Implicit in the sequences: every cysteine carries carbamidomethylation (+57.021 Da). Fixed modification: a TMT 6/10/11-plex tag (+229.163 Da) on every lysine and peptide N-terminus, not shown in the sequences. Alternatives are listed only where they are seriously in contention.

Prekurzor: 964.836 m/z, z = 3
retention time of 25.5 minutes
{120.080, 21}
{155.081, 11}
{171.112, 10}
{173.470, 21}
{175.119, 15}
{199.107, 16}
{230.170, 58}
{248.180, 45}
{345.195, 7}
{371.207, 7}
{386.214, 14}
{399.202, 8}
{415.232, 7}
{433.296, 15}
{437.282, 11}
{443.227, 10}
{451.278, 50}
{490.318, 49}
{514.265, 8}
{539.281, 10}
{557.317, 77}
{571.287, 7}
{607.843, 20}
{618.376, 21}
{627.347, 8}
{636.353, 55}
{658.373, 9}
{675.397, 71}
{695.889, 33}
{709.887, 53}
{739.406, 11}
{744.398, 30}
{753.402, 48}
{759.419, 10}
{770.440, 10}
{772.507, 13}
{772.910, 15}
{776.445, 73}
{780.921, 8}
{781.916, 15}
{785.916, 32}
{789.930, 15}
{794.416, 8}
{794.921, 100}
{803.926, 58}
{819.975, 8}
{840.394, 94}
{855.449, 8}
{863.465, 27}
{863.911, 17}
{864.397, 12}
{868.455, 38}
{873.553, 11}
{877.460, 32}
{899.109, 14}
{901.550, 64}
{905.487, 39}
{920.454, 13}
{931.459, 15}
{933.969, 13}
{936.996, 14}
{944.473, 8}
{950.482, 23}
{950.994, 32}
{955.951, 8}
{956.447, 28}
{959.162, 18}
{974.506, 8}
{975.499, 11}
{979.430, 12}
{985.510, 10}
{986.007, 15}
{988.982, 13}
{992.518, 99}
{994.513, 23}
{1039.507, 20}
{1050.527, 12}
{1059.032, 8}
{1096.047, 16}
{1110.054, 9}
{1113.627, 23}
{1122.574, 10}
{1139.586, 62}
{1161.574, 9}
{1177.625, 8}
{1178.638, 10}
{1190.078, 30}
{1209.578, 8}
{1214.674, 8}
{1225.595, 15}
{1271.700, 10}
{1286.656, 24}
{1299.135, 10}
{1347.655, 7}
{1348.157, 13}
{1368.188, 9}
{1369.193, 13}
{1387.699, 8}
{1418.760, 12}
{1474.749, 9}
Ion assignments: nothing assigned
Likeliest peptide: no confident match

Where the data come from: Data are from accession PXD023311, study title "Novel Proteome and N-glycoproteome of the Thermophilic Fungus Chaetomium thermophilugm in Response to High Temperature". The sample was prepared from Thermochaetoides thermophila. The sample: strain: CGMCC 3.17990; material: mycelium; medium: CCM medium; time: 3 days growth; temperature: 30, 50 and 55 °C mixed in one TMT set; fraction: 4. Proteins were digested with trypsin. The measurements used Q Exactive Plus as the mass spectrometer and HCD for fragmentation.